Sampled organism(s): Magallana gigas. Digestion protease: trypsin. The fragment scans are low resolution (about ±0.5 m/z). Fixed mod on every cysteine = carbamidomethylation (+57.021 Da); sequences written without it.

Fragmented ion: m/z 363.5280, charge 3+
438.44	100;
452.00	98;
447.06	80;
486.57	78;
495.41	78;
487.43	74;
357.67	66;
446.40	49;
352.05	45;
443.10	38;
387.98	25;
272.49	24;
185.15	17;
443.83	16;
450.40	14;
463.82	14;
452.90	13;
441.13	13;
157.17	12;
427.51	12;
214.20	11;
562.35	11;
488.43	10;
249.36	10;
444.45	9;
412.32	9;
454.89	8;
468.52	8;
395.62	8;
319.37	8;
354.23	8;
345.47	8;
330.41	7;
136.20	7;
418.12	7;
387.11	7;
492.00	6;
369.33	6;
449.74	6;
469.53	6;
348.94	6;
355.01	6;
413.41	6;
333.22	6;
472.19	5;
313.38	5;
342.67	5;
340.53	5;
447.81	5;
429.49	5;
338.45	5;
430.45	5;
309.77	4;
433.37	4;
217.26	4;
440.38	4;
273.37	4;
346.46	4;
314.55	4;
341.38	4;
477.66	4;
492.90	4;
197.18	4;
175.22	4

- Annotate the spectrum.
  175.22 -> y1+ | 387.98 -> y6++ | 438.44 -> y7++ | 495.41 -> y8++ | 214.20 -> b2+ | 157.17 -> y1-H2O+ | 357.67 -> p-H2O+++

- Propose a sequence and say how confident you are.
  VNTDDLQKR
Posterior probability: 0.98

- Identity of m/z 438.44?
  For m/z 438.44, the assignment is y7++: the last 7 residues (TDDLQKR), charge 2+.

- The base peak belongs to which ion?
  m/z 438.44 is y7++: the last 7 residues (TDDLQKR), charge 2+.

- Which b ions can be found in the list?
  b2.

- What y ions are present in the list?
  y1, y6, y7 and y8.